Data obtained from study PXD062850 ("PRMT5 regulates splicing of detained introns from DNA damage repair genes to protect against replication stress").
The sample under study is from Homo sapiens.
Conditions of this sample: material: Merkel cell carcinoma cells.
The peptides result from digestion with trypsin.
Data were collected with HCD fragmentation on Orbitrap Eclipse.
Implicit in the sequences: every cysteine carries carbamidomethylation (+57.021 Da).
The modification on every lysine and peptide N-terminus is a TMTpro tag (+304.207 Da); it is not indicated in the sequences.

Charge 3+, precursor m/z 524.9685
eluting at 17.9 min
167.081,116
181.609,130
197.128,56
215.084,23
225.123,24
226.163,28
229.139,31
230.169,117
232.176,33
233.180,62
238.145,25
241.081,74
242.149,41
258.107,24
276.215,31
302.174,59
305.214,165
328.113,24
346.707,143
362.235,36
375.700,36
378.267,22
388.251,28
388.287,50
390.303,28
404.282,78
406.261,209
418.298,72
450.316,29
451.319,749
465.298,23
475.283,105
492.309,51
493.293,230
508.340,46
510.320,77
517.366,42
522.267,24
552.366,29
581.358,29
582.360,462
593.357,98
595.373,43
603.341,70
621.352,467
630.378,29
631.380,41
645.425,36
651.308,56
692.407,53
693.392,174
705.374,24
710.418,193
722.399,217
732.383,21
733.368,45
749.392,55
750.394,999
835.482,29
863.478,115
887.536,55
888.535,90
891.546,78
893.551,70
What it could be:
- TSQELQMK - 65%
- TSQEIQMK - 30%
Precursor neutral mass: 1571.884 Da
Annotation under the best match:
167.081,116 "unassigned"
181.609,130 "unassigned"
197.128,56 "unassigned"
215.084,23 "unassigned"
225.123,24 "unassigned"
226.163,28 "y1^2+"
229.139,31 "unassigned"
230.169,117 "unassigned"
232.176,33 "unassigned"
233.180,62 "unassigned"
238.145,25 "unassigned"
241.081,74 "unassigned"
242.149,41 "int(LQ)"
258.107,24 "int(QE)"
276.215,31 "unassigned"
302.174,59 "unassigned"
305.214,165 "intact tag"
328.113,24 "unassigned"
346.707,143 "unassigned"
362.235,36 "unassigned"
375.700,36 "unassigned"
378.267,22 "a1"
388.251,28 "unassigned"
388.287,50 "unassigned"
390.303,28 "unassigned"
404.282,78 "unassigned"
406.261,209 "b1"
418.298,72 "unassigned"
450.316,29 "unassigned"
451.319,749 "y1"
465.298,23 "a2"
475.283,105 "b2-H2O"
492.309,51 "unassigned"
493.293,230 "b2"
508.340,46 "unassigned"
510.320,77 "unassigned"
517.366,42 "unassigned"
522.267,24 "unassigned"
552.366,29 "unassigned"
581.358,29 "unassigned"
582.360,462 "y2"
593.357,98 "a3"
595.373,43 "unassigned"
603.341,70 "b3-H2O"
621.352,467 "b3"
630.378,29 "unassigned"
631.380,41 "unassigned"
645.425,36 "unassigned"
651.308,56 "unassigned"
692.407,53 "y3-H2O"
693.392,174 "y3-NH3"
705.374,24 "unassigned"
710.418,193 "y3"
722.399,217 "a4"
732.383,21 "b4-H2O"
733.368,45 "b4-NH3"
749.392,55 "unassigned"
750.394,999 "b4"
835.482,29 "a5"
863.478,115 "b5"
887.536,55 "unassigned"
888.535,90 "unassigned"
891.546,78 "unassigned"
893.551,70 "unassigned"